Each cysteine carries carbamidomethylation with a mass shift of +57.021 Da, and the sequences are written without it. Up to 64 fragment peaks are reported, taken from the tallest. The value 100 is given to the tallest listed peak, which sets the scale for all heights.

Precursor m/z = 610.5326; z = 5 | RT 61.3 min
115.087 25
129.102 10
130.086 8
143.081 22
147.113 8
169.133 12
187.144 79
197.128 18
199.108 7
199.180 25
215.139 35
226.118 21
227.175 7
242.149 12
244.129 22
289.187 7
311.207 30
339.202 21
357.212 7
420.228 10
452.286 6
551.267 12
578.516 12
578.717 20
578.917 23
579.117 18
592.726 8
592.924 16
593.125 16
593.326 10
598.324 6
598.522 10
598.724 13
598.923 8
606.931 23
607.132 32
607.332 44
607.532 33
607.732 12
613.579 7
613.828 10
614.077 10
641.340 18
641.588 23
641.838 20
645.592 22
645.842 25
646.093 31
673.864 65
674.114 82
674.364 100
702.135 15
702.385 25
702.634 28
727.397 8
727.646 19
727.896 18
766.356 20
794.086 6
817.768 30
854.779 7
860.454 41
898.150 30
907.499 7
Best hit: AATLIQANWRGYWLRQKLISQMMAAK (90%)
Protein: IQ domain-containing protein N (IQCN, Q9H0B3) | Residues: 106-131 | Organism: Homo sapiens | Measured neutral mass: 3047.627 Da | Order not fixed by the main ion series: N8-I19, S20-Q21
Interpreted peaks:
115.087 25 a2
129.102 10 y1-H2O
130.086 8 y1-NH3
143.081 22 b2
147.113 8 y1
169.133 12 unassigned
187.144 79 unassigned
197.128 18 unassigned
199.108 7 unassigned
199.180 25 unassigned
215.139 35 unassigned
226.118 21 b3-H2O
227.175 7 unassigned
242.149 12 unassigned
244.129 22 b3
289.187 7 y3
311.207 30 unassigned
339.202 21 b4-H2O
357.212 7 b4
420.228 10 y4
452.286 6 b5-H2O
551.267 12 y5
578.516 12 unassigned
578.717 20 unassigned
578.917 23 unassigned
579.117 18 unassigned
592.726 8 unassigned
592.924 16 unassigned
593.125 16 unassigned
593.326 10 unassigned
598.324 6 unassigned
598.522 10 unassigned
598.724 13 unassigned
598.923 8 unassigned
606.931 23 precursor-H2O 5+
607.132 32 precursor-NH3 5+
607.332 44 precursor-NH3 5+ isotope
607.532 33 precursor-NH3 5+ 2nd isotope
607.732 12 precursor-NH3 5+ 3rd isotope
613.579 7 unassigned
613.828 10 unassigned
614.077 10 unassigned
641.340 18 unassigned
641.588 23 unassigned
641.838 20 unassigned
645.592 22 unassigned
645.842 25 unassigned
646.093 31 unassigned
673.864 65 unassigned
674.114 82 unassigned
674.364 100 unassigned
702.135 15 unassigned
702.385 25 unassigned
702.634 28 unassigned
727.397 8 unassigned
727.646 19 unassigned
727.896 18 unassigned
766.356 20 y7
794.086 6 y19 3+
817.768 30 y20 3+
854.779 7 unassigned
860.454 41 y21 3+
898.150 30 y22 3+
907.499 7 unassigned

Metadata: Derived from Homo sapiens. Enzymatic digestion was performed using trypsin. Fragmented using HCD.